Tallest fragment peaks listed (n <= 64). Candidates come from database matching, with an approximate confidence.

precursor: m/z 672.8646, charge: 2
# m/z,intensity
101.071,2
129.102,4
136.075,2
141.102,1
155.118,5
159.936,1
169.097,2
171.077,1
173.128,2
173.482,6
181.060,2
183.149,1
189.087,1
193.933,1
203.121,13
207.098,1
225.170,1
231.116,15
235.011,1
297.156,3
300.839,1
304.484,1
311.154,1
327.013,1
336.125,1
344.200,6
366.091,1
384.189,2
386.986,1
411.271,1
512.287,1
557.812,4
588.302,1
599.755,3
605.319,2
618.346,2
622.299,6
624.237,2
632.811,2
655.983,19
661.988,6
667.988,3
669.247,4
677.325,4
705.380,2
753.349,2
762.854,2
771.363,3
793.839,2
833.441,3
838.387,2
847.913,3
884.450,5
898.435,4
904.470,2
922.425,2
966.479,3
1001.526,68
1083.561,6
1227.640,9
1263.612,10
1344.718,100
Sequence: VMIPAQSKDGSIV
Confidence: confident, 99%
Modifications: none | Molecular formula: C58H101N15O19S | Precursor mass error: +2.1 ppm | Intensity explained: 63% | Cleavages seen: 7 of 12 | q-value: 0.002 | Neutral mass: 1343.715 Da | Order not fixed by the main ion series: V1-M2, K8-I12
Peak assignments: prec (1344.718), y10 (1001.526), b2 (231.116), a2 (203.121), b12 (1227.640), b3 (344.200), y11(2+) (557.812), int PAQ (297.156), y8 (833.441), b12-H2O(2+) (605.319), y9 (904.470), y7 (705.380), y6 (618.346), int PAQS (384.189), Imm-Q (101.071), b5 (512.287)

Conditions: Derived from Homo sapiens. Conditions of this sample: run type: fraction series; strain: SK-N-MC expressing HLA-A*02:01; material: cells; health: Ewing sarcoma; treatment: untreated; extract: HLA class I peptides (bb7.2 immunoprecipitation); fraction: 8. No protease digestion was performed before the peptides were measured. What were the spectra measured on? Orbitrap Fusion.